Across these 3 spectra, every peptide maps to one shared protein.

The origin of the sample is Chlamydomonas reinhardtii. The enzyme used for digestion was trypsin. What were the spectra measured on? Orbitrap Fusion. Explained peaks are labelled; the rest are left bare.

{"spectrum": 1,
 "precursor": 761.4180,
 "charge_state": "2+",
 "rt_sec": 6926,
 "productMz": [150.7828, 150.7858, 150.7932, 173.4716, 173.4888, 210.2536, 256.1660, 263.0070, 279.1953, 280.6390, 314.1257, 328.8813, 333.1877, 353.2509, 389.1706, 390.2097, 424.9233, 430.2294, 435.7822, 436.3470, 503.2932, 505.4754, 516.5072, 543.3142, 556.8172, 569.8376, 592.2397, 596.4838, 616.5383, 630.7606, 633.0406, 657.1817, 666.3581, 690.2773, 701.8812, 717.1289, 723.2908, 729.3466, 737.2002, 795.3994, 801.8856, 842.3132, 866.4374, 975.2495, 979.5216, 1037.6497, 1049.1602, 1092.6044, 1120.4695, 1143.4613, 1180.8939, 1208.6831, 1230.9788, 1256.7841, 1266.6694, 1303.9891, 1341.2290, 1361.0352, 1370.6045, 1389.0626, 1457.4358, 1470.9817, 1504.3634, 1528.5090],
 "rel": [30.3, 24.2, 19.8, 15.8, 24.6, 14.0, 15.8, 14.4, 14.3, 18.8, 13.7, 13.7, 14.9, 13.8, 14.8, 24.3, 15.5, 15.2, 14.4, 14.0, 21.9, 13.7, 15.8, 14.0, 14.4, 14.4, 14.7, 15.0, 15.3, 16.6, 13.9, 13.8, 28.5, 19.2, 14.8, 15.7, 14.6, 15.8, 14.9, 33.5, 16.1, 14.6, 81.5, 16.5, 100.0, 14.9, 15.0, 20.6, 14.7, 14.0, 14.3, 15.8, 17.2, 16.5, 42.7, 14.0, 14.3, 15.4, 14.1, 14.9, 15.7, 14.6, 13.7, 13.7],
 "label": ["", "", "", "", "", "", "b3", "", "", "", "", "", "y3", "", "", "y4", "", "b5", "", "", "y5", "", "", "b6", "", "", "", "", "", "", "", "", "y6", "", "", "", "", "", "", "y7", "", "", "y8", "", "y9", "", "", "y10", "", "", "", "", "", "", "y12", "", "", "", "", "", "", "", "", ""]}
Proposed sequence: AAISSLLAEYLGASR
Est. probability: 99%
Other candidates: none close

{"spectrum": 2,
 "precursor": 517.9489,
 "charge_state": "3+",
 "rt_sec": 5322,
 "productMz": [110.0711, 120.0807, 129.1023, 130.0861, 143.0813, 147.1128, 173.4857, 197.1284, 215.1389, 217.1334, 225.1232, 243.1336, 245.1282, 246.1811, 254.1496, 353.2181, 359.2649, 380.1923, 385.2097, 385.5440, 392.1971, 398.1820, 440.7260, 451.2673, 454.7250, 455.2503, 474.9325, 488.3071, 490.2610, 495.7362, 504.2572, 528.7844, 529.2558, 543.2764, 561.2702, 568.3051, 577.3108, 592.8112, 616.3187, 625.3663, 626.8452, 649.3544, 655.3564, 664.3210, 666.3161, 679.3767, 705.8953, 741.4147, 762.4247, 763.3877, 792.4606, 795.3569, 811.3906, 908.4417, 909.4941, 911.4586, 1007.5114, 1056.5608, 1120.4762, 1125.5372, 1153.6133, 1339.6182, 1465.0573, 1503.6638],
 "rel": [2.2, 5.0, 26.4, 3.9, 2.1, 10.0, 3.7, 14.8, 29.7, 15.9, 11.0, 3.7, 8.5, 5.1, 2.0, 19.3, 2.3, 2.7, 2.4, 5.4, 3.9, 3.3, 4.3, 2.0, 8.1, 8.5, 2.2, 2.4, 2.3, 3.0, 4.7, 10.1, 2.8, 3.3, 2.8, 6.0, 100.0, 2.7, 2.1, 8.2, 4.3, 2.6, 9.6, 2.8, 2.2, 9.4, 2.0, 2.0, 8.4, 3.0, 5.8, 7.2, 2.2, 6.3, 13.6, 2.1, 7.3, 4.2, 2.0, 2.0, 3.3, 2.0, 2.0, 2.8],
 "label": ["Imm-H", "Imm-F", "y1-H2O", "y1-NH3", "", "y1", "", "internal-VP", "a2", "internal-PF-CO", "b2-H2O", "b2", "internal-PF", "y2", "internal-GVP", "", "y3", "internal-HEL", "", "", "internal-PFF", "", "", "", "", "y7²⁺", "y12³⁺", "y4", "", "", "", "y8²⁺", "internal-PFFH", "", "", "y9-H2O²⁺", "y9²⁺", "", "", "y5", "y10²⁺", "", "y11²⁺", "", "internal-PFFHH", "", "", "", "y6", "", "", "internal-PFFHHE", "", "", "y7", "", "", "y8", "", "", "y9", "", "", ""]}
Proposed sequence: ELGVPFFHHELVK
Est. probability: 99%
Other candidates: none close

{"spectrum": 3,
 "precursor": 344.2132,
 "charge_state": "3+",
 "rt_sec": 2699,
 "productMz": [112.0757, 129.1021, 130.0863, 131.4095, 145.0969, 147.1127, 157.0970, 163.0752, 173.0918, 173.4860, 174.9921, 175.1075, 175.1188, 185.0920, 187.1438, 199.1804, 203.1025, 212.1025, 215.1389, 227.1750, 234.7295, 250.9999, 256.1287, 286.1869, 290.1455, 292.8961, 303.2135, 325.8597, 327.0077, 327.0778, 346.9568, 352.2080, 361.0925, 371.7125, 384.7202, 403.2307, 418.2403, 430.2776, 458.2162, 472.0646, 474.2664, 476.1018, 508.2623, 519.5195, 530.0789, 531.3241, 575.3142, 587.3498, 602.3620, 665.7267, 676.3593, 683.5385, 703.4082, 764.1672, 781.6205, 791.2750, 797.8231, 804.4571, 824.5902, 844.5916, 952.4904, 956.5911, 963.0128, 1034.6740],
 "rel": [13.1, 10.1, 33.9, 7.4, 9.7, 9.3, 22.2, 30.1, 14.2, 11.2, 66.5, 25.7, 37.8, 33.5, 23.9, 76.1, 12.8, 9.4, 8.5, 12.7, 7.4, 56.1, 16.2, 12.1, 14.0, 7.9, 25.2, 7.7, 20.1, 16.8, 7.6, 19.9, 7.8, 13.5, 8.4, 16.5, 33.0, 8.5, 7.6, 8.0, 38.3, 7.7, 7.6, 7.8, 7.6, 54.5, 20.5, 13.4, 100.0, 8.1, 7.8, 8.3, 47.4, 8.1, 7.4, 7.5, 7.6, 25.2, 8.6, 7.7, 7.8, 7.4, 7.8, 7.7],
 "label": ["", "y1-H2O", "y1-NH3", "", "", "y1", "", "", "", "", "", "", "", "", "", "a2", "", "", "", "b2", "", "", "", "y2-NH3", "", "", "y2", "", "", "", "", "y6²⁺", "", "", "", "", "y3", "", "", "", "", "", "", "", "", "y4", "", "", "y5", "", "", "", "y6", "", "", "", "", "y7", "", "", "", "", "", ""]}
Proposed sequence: LITTALDRK
Est. probability: 99%
Other candidates: none close

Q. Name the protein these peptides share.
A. MI domain-containing protein (CHLRE_09g415800v5, A0A2K3DG12).

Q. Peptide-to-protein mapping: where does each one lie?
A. LITTALDRK (162-170), AAISSLLAEYLGASR (286-300), ELGVPFFHHELVK (311-323).

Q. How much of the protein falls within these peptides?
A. 37 of its 760 residues (5%).